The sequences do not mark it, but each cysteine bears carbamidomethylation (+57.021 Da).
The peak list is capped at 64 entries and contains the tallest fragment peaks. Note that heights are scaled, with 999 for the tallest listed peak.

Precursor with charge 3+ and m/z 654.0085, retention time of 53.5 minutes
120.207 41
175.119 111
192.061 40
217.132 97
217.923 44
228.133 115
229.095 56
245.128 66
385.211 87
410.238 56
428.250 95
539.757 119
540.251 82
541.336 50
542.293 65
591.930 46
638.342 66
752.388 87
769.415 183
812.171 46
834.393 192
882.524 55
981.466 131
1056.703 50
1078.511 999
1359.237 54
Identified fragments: 175.119 y1 | 834.393 y7 | 981.466 y8 | 1078.511 y9 | 539.757 y9^2 | 228.133 b2 | 428.250 b4 | 541.336 b5 | 769.415 b7 | 410.238 b4-H2O | 638.342 b6-NH3 | 752.388 b7-NH3 | 217.132 internal PF-CO | 245.128 internal PF
Potential peptides:
1. VQSLLNNIPFSSQEIDR (99%)
Modified residues: none
Calculated mass: 1959.0062 Da
Precursor mass error: -1.3 ppm
Backbone bonds with an ion: 8 of 16
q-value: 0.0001
Source protein: Vitellogenin-6 (vit-6, P18948)
Position in protein: 663-679
Taxon: Caenorhabditis elegans
Measured neutral mass: 1959.004 Da
Stretches of unproven order: V1-Q2, S3-L4, S11-D16

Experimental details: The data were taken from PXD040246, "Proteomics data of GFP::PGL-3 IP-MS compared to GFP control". Species sampled: Caenorhabditis elegans. Sample conditions: material: embryos; treatment: heat stress (26 °C); extract: GFP-Trap immunoprecipitation. Cleaved with trypsin. Spectra from Orbitrap Exploris 480, fragmentation method HCD.